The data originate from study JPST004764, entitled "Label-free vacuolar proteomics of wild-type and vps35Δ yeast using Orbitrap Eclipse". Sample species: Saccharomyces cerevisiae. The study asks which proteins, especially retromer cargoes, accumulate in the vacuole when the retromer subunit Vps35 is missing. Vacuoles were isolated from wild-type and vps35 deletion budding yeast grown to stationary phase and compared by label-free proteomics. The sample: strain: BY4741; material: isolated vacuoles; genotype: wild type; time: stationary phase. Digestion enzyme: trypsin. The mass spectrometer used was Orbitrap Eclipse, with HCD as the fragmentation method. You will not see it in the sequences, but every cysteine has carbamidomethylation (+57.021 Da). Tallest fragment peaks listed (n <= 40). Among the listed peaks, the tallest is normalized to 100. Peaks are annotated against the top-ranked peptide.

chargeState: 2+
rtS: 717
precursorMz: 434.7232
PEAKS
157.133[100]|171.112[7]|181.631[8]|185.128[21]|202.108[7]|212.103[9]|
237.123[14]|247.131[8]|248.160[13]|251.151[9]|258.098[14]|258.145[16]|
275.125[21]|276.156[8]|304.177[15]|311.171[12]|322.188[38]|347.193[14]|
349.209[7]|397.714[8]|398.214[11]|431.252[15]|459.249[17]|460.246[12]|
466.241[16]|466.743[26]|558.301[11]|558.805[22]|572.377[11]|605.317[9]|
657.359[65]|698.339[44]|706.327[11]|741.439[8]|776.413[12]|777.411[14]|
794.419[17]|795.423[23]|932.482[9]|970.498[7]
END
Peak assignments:
  248.160 y2 +TK
  349.209 y3 +T
  698.339 y6 +GYE
  171.112 b2 +GL
  460.246 y4-H2O
Match: GLGYETTK (0.90)
Mods: none; Molecular formula: C38H61N9O14; Precursor error: -2.2 ppm; Intensity explained: 12%; Cleavages seen: 3 of 7; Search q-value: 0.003; Protein's organism: Saccharomyces cerevisiae; Order not fixed by the main ion series: G1-L2, G3-E5, T7-K8